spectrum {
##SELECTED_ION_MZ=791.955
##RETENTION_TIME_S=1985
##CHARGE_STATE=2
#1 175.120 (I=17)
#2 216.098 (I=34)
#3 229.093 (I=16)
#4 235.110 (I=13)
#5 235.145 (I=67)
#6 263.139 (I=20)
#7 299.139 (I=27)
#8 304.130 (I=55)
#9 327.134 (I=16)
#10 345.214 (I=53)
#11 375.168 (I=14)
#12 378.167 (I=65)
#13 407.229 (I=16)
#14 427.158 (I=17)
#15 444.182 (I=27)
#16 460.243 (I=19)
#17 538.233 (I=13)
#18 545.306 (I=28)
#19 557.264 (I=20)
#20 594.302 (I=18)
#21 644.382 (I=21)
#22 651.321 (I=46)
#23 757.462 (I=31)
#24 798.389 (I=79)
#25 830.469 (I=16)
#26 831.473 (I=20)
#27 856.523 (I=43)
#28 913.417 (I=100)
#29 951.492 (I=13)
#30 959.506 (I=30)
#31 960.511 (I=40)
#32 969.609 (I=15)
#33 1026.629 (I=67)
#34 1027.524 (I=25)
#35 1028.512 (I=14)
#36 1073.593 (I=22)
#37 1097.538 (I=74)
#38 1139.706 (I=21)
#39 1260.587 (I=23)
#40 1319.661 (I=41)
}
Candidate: NTNNIGIVLVNNGLK - high, 99%
Molecular formula: C68H119N21O22; Calculated mass: 1581.8839 Da; Matched intensity: 25%; Backbone bonds with an ion: 8 of 14; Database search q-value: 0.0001; Observed mass: 1581.895 Da
Peaks accounted for: 545.306 y5; 644.382 y6; 757.462 y7; 856.523 y8; 969.609 y9; 1026.629 y10; 1139.706 y11; 216.098 b2; 444.182 b4; 557.264 b5; 427.158 b4-NH3
Likely co-fragmented peptide: GTYYAIDFGGTNFR (2+, m/z 791.37): 175.120 y1; 594.302 y5; 651.321 y6; 798.389 y7; 913.417 y8; 1097.538 y10

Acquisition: The sample: organism: Plasmodium falciparum; strain: NF54; extract: streptavidin pull-down of biotinylated proteins; method: nanoLC-MS/MS Orbitrap Exploris 480 DDA positive mode. The proteins underwent trypsin digestion. Frag. method: HCD.